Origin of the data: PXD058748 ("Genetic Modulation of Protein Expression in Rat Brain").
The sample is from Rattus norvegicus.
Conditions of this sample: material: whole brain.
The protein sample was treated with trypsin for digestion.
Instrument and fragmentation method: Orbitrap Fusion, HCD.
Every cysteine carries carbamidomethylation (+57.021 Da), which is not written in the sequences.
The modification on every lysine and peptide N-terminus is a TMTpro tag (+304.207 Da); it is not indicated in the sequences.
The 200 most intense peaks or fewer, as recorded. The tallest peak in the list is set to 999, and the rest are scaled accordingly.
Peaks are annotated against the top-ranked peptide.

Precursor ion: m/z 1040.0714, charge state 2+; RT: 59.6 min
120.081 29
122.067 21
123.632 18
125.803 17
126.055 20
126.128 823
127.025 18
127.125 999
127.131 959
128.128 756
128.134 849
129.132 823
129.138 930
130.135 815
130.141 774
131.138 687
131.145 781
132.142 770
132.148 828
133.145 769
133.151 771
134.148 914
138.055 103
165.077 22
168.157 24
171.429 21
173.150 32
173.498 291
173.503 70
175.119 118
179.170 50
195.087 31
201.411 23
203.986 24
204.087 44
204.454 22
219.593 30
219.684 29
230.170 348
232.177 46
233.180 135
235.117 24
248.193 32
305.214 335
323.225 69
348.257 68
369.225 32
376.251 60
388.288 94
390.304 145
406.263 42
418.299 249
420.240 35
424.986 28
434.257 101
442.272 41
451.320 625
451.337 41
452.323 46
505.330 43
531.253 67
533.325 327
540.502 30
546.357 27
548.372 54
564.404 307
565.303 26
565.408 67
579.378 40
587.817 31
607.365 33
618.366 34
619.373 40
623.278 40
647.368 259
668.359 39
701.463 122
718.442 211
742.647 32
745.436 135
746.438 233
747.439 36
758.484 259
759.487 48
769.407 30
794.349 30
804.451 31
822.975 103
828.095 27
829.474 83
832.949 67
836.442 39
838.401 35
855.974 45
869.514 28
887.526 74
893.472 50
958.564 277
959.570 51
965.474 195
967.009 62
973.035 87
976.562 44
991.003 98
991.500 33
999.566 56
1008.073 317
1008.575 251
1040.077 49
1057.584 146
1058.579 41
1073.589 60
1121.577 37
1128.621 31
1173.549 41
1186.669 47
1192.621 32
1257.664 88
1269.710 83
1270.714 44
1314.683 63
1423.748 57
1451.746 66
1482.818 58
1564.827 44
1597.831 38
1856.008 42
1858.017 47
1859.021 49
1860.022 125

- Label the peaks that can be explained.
  451.32,y1+
564.40,y2+
701.46,y3+
758.48,y4+
887.53,y5+
958.56,y6+
1073.59,y7+
1186.67,y8+
418.30,b1+
533.33,b2+
647.37,b3+
746.44,b4+
893.47,b5+
1121.58,b7+
1192.62,b8+
869.51,y5-H2O+
1269.71,y9-CH4SO+
1482.82,y11-CH4SO+
829.47,b5-CH4SO+
1057.58,b7-CH4SO+
1128.62,b8-CH4SO+
1257.66,b9-CH4SO+
1314.68,b10-CH4SO+
1451.75,b11-CH4SO+
1564.83,b12-CH4SO+
390.30,a1+
505.33,a2+
619.37,a3+
718.44,a4+
1008.07,parent-CH4SO++
1040.08,parent++
305.21,intact tag
126.13,tag reporter
127.13,tag reporter
127.13,tag reporter
128.13,tag reporter
128.13,tag reporter
129.13,tag reporter
129.14,tag reporter
130.14,tag reporter
130.14,tag reporter
131.14,tag reporter
131.15,tag reporter
132.14,tag reporter
132.15,tag reporter
133.15,tag reporter
133.15,tag reporter
134.15,tag reporter
452.32,y1+ 13C
565.41,y2+ 13C
747.44,b4+ 13C
759.49,y4+ 13C
959.57,y6+ 13C
1008.58,parent-CH4SO++ 13C
1058.58,b7-CH4SO+ 13C
1270.71,y9-CH4SO+ 13C

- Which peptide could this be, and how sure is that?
  LDNVM(+15.99)LDAEGHIK
Confidence in the match: firm

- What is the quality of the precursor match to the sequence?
  Using the theoretical m/z of 1040.0736, one obtains an error of -2.2 ppm.

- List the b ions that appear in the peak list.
  b1, b2, b3, b4, b5, b7 and b8.

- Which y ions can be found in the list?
  y1, y2, y3, y4, y5, y6, y7 and y8.

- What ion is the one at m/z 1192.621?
  The peak at m/z 1192.621 belongs to b8+, i.e. the first 8 residues (LDNVMLDA), charge 1+.